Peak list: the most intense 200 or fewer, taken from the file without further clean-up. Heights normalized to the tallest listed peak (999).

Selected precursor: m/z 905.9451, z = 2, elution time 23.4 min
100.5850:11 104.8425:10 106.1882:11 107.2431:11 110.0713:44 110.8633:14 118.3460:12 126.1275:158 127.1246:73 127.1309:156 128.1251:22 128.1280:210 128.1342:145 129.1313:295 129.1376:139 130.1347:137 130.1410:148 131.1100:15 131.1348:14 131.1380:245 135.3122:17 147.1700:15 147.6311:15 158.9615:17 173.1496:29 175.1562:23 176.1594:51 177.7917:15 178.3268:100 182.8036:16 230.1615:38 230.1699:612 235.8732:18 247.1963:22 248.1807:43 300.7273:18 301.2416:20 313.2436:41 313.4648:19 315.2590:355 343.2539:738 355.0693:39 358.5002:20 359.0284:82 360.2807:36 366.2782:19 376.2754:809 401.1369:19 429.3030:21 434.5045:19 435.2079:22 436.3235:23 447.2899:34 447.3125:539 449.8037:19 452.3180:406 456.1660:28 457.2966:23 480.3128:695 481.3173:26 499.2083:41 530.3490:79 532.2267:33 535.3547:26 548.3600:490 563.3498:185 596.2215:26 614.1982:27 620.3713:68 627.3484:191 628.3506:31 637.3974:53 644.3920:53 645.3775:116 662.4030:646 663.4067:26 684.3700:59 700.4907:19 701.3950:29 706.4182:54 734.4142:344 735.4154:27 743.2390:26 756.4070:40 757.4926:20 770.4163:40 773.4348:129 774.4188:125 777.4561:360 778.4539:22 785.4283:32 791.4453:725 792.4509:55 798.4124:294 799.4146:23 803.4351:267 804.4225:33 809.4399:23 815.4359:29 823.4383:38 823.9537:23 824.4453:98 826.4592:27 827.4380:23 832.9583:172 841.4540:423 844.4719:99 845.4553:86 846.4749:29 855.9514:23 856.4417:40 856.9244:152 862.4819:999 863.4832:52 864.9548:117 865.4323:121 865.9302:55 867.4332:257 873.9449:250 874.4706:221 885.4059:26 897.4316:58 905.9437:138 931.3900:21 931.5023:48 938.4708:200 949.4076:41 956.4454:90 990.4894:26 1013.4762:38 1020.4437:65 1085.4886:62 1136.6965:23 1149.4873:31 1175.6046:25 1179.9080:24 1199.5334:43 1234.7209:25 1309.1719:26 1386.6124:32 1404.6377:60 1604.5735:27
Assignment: (+229.16)-IHM(+15.99)GNC(+47.98)AENTAK(+229.16) (90%)
Modified residues: a TMT 6/10/11-plex tag on the N-terminus, oxidation on M3, trioxidation on C6 and a TMT 6/10/11-plex tag on K12
Intensity explained: 73%
Bonds covered: 11 of 11
Protein match: Acetyl-CoA acetyltransferase, mitochondrial (Acat1, Q8QZT1)
Protein positions: 188-199
Protein's organism: Mus musculus
Observed mass: 1809.876 Da
Residues the ladder does not order: none
Matched peaks: 110.0713 -> imm H, 126.1275 -> tag reporter, 127.1246 -> tag reporter, 127.1309 -> tag reporter, 128.1251 -> tag reporter, 128.1280 -> tag reporter, 128.1342 -> tag reporter, 129.1313 -> tag reporter, 129.1376 -> tag reporter, 130.1347 -> tag reporter, 130.1410 -> tag reporter, 131.1348 -> tag reporter, 131.1380 -> tag reporter, 230.1699 -> cleaved tag, 315.2590 -> a1, 343.2539 -> b1, 376.2754 -> y1, 429.3030 -> y2-H2O, 447.3125 -> y2, 452.3180 -> a2, 456.1660 -> internal-HM(+15.99)GN, 480.3128 -> b2, 481.3173 -> b2 iso1, 530.3490 -> y3-H2O, 548.3600 -> y3, 563.3498 -> b3-CH4SO, 620.3713 -> b4-CH4SO, 627.3484 -> b3, 628.3506 -> b3 iso1, 644.3920 -> y4-H2O, 645.3775 -> y4-NH3, 662.4030 -> y4, 663.4067 -> y4 iso1, 684.3700 -> b4, 734.4142 -> b5-CH4SO, 735.4154 -> b5-CH4SO iso1, 770.4163 -> a5, 773.4348 -> y5-H2O, 774.4188 -> y5-NH3, 791.4453 -> y5, 792.4509 -> y5 iso1, 798.4124 -> b5, 799.4146 -> b5 iso1, 844.4719 -> y6-H2O, 845.4553 -> y6-NH3, 862.4819 -> y6, 863.4832 -> y6 iso1, 873.9449 -> p-CH4SO^2, 885.4059 -> b6-CH4SO, 897.4316 -> p-NH3^2, 905.9437 -> p^2, 931.3900 -> b6-H2O, 949.4076 -> b6, 956.4454 -> b7-CH4SO, 1013.4762 -> y7, 1020.4437 -> b7, 1085.4886 -> b8-CH4SO, 1149.4873 -> b8, 1199.5334 -> b9-CH4SO, 1404.6377 -> y11-CH4SO

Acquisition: The sample under study is from Mus musculus. Recorded for this sample: strain: C57BL/6J; material: quadriceps muscle; extract: TiO2 phosphopeptide enrichment (acetyl-lysine flow-through); sex: male; mixed groups: young, aged, aged + Corylin, pooled reference. Protein digestion was performed with trypsin. Data acquired on Orbitrap Fusion Lumos.